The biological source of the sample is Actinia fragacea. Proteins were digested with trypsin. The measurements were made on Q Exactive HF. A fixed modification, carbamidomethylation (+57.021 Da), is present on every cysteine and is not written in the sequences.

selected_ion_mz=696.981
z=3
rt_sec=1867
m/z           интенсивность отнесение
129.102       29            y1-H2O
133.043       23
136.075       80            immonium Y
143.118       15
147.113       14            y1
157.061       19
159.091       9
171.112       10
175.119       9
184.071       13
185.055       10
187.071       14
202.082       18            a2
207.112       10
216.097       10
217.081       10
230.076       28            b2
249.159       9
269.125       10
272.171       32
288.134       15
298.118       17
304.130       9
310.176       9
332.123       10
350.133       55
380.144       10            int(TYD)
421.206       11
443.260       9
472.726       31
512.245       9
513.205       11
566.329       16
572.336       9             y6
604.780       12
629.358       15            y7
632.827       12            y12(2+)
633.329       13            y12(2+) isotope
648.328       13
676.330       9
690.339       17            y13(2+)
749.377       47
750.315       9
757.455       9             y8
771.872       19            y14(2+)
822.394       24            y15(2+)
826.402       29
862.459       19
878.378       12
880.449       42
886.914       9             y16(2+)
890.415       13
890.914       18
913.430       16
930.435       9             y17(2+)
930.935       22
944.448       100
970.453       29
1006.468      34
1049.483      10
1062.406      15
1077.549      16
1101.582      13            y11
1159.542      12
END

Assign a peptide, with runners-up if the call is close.
NDSETYDYTQDKGPGLGTK [very strong]

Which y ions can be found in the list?
y1, y6, y7, y8, y11, y12, y13, y14, y15, y16 and y17.